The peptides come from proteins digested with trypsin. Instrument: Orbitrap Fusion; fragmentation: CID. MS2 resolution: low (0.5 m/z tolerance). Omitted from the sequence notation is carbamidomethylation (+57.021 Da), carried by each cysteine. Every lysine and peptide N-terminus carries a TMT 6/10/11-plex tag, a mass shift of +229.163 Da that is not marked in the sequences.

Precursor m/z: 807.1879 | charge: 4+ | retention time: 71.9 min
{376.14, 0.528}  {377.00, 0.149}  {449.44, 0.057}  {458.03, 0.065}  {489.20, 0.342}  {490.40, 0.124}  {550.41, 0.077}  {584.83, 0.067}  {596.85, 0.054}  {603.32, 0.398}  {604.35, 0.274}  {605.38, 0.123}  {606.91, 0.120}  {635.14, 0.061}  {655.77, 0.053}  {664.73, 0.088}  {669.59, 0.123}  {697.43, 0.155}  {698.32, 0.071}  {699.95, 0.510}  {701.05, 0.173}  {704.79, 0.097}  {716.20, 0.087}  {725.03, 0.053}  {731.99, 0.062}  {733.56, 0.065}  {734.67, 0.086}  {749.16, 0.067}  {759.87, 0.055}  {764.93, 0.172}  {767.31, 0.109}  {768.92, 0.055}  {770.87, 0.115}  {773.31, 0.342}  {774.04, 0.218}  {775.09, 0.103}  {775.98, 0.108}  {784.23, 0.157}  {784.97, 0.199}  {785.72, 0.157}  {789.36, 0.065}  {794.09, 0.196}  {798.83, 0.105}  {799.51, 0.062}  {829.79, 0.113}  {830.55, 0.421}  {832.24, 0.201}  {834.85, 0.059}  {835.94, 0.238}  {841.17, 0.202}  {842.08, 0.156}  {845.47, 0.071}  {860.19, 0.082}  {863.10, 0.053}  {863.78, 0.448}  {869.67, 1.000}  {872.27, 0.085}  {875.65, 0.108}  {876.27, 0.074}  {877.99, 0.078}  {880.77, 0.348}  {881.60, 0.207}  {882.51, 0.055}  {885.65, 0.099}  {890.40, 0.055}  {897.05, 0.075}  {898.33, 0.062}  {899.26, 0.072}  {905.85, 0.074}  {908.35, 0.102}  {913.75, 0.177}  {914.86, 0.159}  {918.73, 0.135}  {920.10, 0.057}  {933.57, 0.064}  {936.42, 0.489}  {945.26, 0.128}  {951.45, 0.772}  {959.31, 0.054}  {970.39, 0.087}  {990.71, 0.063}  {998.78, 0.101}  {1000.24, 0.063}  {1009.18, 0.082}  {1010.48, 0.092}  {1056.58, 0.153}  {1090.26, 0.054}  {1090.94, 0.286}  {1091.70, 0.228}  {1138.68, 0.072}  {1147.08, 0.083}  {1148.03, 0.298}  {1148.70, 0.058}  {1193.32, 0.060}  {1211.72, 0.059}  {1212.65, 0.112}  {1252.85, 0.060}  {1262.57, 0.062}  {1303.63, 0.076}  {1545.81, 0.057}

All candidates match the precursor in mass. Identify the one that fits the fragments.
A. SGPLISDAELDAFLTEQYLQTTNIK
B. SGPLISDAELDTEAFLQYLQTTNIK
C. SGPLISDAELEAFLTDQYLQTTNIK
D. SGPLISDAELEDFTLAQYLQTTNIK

A, namely SGPLISDAELDAFLTEQYLQTTNIK. Matched b and y ions per candidate: 17 for A, 15 for B, 13 for C and 14 for D.

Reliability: 99%
Explained peaks: 376.14 y(1)+; 377.00 y(1)+ isotope; 489.20 y(2)+; 603.32 y(3)+; 697.43 b(5)+; 698.32 b(5)+ isotope; 699.95 b(12)++; 773.31 b(13)++; 784.23 b(6)+ or y(11)++; 829.79 b(14)++; 841.17 y(12)++; 880.77 b(15)++; 899.26 b(7)+; 933.57 y(6)+; 945.26 b(16)++; 970.39 b(8)+; 1009.18 b(17)++; 1090.94 b(18)++; 1147.08 b(19)++; 1212.65 b(10)+; 1545.81 b(13)+